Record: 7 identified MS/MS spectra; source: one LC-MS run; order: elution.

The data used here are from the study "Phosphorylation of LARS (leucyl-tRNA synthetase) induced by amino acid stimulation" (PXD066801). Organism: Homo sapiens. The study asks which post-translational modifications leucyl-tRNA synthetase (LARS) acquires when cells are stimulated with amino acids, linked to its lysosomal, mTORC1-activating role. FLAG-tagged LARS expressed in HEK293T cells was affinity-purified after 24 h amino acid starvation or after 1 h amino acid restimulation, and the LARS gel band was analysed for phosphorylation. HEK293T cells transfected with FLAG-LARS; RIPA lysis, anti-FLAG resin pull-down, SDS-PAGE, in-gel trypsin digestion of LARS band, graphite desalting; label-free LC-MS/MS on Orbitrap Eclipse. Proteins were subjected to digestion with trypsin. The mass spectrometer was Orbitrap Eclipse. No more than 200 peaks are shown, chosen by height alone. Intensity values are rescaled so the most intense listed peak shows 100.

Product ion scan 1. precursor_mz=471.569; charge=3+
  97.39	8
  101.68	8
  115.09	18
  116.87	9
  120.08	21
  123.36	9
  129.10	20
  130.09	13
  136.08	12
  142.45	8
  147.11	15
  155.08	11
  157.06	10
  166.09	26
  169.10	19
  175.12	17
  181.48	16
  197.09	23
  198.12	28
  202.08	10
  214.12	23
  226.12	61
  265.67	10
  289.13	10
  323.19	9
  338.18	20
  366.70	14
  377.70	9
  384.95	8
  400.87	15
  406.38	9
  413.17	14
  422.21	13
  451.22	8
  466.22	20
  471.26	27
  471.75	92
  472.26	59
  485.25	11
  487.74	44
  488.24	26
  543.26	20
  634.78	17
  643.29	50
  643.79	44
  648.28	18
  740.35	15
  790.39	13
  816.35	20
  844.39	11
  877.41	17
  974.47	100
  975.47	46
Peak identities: 147.11: y1, 790.39: y7, 877.41: y8, 974.47: y9, 487.74: y9²⁺, 214.12: b2, 466.22: b9²⁺, 129.10: y1-H2O, 130.09: y1-NH3, 543.26: y10-NH3²⁺, 197.09: b2-NH3, 422.21: b4-NH3, 120.08: imm(F), 488.24: y9²⁺ isotope, 975.47: y9 isotope
Sequences that fit:
1) VNPQPSNGHFSTK (confidence 99%)
Modifications: none; Monoisotopic mass: 1411.6844 Da; Taxon: Homo sapiens

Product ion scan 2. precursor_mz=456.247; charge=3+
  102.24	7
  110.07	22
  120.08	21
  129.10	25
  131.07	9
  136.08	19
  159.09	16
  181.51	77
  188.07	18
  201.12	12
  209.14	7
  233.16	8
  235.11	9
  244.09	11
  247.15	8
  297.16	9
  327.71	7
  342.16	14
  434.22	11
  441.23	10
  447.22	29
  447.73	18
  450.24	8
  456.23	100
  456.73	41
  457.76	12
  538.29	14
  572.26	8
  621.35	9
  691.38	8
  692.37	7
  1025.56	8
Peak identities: 342.16: y2, 441.23: y3, 691.38: y5, 538.29: y9²⁺, 1025.56: b9, 450.24: prec-H2O³⁺, 110.07: imm(H), 136.08: imm(Y), 159.09: imm(W)
Sequences that fit:
1) KYAAELHLVHW (confidence 90%)
Modifications: none; Monoisotopic mass: 1365.7194 Da

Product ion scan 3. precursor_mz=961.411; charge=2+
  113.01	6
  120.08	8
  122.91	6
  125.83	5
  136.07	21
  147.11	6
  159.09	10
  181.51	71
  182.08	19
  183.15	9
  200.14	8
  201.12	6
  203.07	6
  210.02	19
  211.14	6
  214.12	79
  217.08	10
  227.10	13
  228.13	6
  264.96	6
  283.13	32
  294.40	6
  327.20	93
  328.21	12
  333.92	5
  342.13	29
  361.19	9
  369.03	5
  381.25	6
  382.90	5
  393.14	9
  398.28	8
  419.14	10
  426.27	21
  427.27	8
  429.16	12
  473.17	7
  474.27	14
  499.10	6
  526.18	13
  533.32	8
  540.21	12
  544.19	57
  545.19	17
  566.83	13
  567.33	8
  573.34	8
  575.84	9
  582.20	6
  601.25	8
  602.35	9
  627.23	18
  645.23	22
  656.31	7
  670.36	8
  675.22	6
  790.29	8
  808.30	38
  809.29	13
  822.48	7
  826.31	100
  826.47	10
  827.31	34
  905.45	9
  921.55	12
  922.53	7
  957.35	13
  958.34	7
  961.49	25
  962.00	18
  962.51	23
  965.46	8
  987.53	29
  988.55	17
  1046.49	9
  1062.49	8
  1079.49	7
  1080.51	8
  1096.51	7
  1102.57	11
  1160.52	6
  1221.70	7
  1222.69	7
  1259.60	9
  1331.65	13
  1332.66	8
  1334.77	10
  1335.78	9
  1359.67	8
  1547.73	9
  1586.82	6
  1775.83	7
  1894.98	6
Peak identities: 182.08: y1, 283.13: y2, 826.31: y7, 957.35: y8, 214.12: b2, 327.20: b3, 426.27: b4, 573.34: b5, 965.46: b8, 1096.51: b9, 582.20: y5-H2O, 808.30: y7-H2O, 670.36: b6-NH3, 1079.49: b9-NH3, 398.28: a4, 342.13: internal-PED, 361.19: internal-VFN, 393.14: internal-NYD, 419.14: internal-DSDT, 429.16: internal-PEDS, 473.17: internal-DMPE, 474.27: internal-NIVF, 540.21: internal-FNYD, 544.19: internal-PEDSD, 645.23: internal-PEDSDT, 120.08: imm(F), 136.07: imm(Y), 328.21: b3 isotope, 427.27: b4 isotope, 545.19: internal-PEDSD isotope, 827.31: y7 isotope, 958.34: y8 isotope
Sequences that fit:
1) VNIVFNYDMPEDSDTY (confidence 99%)
Modifications: none; Monoisotopic mass: 1920.8088 Da; Taxon: Homo sapiens

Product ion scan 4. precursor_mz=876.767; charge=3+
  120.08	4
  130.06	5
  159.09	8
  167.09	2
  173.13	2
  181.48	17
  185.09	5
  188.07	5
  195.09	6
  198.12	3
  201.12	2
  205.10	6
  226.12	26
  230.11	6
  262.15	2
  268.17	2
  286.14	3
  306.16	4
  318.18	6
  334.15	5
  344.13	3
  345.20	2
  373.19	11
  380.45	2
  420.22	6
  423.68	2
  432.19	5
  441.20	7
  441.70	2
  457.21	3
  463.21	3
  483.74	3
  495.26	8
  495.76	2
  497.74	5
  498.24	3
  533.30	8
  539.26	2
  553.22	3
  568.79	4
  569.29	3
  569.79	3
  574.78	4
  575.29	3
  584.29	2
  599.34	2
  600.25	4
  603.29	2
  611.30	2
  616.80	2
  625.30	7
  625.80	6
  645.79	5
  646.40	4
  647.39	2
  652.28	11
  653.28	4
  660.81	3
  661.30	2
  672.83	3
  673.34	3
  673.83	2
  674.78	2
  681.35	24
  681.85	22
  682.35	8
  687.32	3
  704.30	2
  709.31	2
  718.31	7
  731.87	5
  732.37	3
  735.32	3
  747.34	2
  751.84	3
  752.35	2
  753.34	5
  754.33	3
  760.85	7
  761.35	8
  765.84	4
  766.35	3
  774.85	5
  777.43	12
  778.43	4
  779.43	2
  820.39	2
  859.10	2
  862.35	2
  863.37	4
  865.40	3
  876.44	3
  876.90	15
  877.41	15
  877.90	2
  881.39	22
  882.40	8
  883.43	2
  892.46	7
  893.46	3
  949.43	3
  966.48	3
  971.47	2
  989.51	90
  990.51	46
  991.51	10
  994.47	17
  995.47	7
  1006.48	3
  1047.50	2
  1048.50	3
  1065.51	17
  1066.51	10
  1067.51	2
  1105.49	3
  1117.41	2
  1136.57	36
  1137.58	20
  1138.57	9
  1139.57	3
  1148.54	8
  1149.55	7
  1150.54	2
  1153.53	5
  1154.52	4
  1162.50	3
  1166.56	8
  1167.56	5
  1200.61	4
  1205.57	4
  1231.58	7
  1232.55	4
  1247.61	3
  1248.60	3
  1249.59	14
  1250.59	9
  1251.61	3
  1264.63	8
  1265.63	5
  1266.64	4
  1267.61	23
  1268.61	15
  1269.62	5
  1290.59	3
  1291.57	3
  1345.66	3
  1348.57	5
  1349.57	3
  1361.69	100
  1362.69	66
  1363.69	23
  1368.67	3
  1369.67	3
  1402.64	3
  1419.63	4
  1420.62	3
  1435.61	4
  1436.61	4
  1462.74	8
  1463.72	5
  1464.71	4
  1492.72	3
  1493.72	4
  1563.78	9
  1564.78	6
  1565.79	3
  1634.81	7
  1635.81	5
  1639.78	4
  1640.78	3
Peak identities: 262.15: y2, 420.22: y4, 533.30: y5, 646.40: y6, 777.43: y7, 892.46: y8, 989.51: y9, 495.26: y9²⁺, 1136.57: y10, 568.79: y10²⁺, 1264.63: y11, 1361.69: y12, 681.35: y12²⁺, 1462.74: y13, 731.87: y13²⁺, 1563.78: y14, 1634.81: y15, 195.09: b2, 553.22: b5, 652.28: b6, 753.34: b7, 881.39: b8, 441.20: b8²⁺, 994.47: b9, 497.74: b9²⁺, 1065.51: b10, 1166.56: b11, 1267.61: b12, 1492.72: b14, 1639.78: b15, 820.39: b15²⁺, 1048.50: b19²⁺, 1247.61: y11-NH3, 672.83: y12-NH3²⁺, 735.32: b7-H2O, 863.37: b8-H2O, 432.19: b8-H2O²⁺, 1047.50: b10-H2O, 574.78: b11-H2O²⁺, 1249.59: b12-H2O, 625.30: b12-H2O²⁺, 167.09: a2, 966.48: a9, 173.13: internal-VT-CO, 198.12: internal-PQ-CO, 201.12: internal-VT, 226.12: internal-PQ, 230.11: internal-TQ, 344.13: internal-PDM, 373.19: internal-PQF, 457.21: internal-PDMI, 120.08: imm(F), 159.09: imm(W), 441.70: b8²⁺ isotope, 495.76: y9²⁺ isotope, 498.24: b9²⁺ isotope, 569.29: y10²⁺ isotope, 569.79: y10²⁺ 2nd isotope, 625.80: b12-H2O²⁺ isotope, 647.39: y6 isotope, 653.28: b6 isotope, 673.34: y12-NH3²⁺ isotope, 673.83: y12-NH3²⁺ 2nd isotope, 681.85: y12²⁺ isotope, 682.35: y12²⁺ 2nd isotope, 732.37: y13²⁺ isotope, 778.43: y7 isotope, 779.43: y7 2nd isotope, 882.40: b8 isotope, 893.46: y8 isotope, 990.51: y9 isotope, 991.51: y9 2nd isotope, 995.47: b9 isotope, 1066.51: b10 isotope, 1067.51: b10 2nd isotope, 1137.58: y10 isotope, 1138.57: y10 2nd isotope, 1139.57: y10 3rd isotope, 1167.56: b11 isotope, 1248.60: y11-NH3 isotope, 1250.59: b12-H2O isotope, 1265.63: y11 isotope, 1266.64: y11 2nd isotope, 1268.61: b12 isotope, 1269.62: b12 2nd isotope, 1362.69: y12 isotope, 1363.69: y12 2nd isotope, 1493.72: b14 isotope, 1564.78: y14 isotope, 1565.79: y14 2nd isotope, 1635.81: y15 isotope, 1640.78: b15 isotope
Sequences that fit:
1) GHN[Deamidated]GWVTQIATTPQFPDMILSASR (confidence 95%)
Modifications: deamidation on N3; Monoisotopic mass: 2627.2802 Da; Taxon: Homo sapiens

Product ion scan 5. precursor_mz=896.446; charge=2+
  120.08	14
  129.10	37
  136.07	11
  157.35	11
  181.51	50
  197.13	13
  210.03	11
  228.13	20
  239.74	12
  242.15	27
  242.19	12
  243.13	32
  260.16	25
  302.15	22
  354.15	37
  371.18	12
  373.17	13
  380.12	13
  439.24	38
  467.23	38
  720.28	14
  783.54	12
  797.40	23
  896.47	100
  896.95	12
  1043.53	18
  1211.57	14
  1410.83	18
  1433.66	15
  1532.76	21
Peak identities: 260.16: y2, 373.17: b3, 797.40: b7, 1043.53: b9, 1433.66: b13, 242.15: y2-H2O, 243.13: y2-NH3, 120.08: imm(F)
Sequences that fit:
1) DKEPDVLFVGDSMVQL (confidence 90%)
Modifications: none; Monoisotopic mass: 1790.8761 Da; Taxon: Homo sapiens

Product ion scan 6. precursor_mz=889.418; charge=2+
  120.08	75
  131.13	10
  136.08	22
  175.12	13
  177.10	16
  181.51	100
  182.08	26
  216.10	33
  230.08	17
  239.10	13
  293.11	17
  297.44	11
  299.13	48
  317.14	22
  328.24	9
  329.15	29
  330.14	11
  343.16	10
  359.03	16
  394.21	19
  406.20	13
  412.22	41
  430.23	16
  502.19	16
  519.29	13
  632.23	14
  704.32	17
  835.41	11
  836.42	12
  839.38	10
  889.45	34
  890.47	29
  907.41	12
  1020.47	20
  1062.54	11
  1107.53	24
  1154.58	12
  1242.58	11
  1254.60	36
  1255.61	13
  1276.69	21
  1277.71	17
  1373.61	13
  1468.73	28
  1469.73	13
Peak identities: 182.08: y1, 329.15: y2, 216.10: b2, 317.14: b3, 430.23: b4, 299.13: b3-H2O, 412.22: b4-H2O, 704.32: b6-H2O, 330.14: internal-NSQ, 343.16: internal-IDN, 406.20: internal-IYE, 120.08: imm(F), 136.08: imm(Y)
Sequences that fit:
1) SQTIYEIIDNSQGFY (confidence 90%)
Modifications: none; Monoisotopic mass: 1776.8206 Da; Taxon: Homo sapiens

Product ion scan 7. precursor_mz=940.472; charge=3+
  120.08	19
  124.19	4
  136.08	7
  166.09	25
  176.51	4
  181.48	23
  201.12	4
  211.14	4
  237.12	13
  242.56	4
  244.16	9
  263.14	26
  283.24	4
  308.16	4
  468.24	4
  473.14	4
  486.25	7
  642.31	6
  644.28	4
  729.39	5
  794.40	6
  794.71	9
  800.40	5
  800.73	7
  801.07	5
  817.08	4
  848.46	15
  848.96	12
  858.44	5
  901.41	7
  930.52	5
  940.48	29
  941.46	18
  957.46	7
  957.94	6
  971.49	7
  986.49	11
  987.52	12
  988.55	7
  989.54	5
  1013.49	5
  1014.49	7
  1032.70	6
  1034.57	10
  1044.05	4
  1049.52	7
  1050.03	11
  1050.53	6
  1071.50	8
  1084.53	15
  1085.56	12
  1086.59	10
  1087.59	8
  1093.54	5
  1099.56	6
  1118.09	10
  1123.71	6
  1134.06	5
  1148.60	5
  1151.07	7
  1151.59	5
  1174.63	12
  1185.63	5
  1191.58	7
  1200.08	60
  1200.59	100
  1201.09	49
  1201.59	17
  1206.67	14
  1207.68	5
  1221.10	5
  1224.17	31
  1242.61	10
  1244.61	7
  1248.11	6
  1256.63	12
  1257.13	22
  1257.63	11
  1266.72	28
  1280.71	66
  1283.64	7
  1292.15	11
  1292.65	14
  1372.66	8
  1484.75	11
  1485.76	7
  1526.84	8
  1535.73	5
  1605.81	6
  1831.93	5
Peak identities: 166.09: y1, 237.12: y2, 308.16: y3, 486.25: b5, 1099.56: b10, 1200.59: b11, 1049.52: b18²⁺, 1200.08: b21²⁺, 1256.63: b22²⁺, 1292.15: b23²⁺, 468.24: b5-H2O, 729.39: b13-H2O²⁺, 794.40: b14-NH3²⁺, 1084.53: b19-NH3²⁺, 1134.06: b20-NH3²⁺, 1191.58: b21-NH3²⁺, 1248.11: b22-NH3²⁺, 1283.64: b23-NH3²⁺, 120.08: imm(F), 1050.03: b18²⁺ isotope, 1050.53: b18²⁺ 2nd isotope, 1201.59: b11 isotope, 1257.13: b22²⁺ isotope, 1257.63: b22²⁺ 2nd isotope, 1292.65: b23²⁺ isotope
Sequences that fit:
1) VGTDLLEEEITKFEEHVQSVDIAAF (confidence 90%)
Modifications: none; Monoisotopic mass: 2818.3913 Da; Taxon: Homo sapiens